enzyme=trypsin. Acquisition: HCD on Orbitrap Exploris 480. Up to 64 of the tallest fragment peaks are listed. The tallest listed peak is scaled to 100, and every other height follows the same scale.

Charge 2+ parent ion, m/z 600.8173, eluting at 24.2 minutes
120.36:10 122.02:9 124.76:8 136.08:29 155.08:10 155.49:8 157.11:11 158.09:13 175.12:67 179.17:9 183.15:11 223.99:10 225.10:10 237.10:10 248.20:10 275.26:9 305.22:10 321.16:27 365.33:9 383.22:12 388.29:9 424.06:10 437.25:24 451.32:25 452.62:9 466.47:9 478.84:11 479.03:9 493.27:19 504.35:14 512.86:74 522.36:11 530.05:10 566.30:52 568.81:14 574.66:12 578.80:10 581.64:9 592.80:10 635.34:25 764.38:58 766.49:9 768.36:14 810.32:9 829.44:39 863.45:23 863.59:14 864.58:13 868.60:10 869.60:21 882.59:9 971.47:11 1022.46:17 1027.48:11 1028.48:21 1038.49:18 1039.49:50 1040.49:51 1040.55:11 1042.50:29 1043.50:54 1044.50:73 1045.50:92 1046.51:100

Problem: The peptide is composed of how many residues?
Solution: The peptide has 7 residues.

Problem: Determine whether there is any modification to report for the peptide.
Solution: The answer is yes: a TMTpro tag on the N-terminus.

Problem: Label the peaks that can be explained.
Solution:
175.12: y1
437.25: y3
566.30: y4
768.36: y6
635.34: b3
764.38: b4
863.45: b5
157.11: y1-H2O
158.09: y1-NH3
321.16: y2-NH3
136.08: Imm-Y
305.22: intact tag

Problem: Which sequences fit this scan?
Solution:
1) [TMTpro]-QSDEVYR [95%]

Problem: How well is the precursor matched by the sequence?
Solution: Calculated m/z: 600.8126; error: +7.8 ppm.

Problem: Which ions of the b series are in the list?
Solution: b3, b4 and b5.

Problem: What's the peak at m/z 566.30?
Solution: You are looking at y4 at m/z 566.30, which corresponds to the last 4 residues (EVYR), charge 1+.

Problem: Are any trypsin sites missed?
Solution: No missed sites.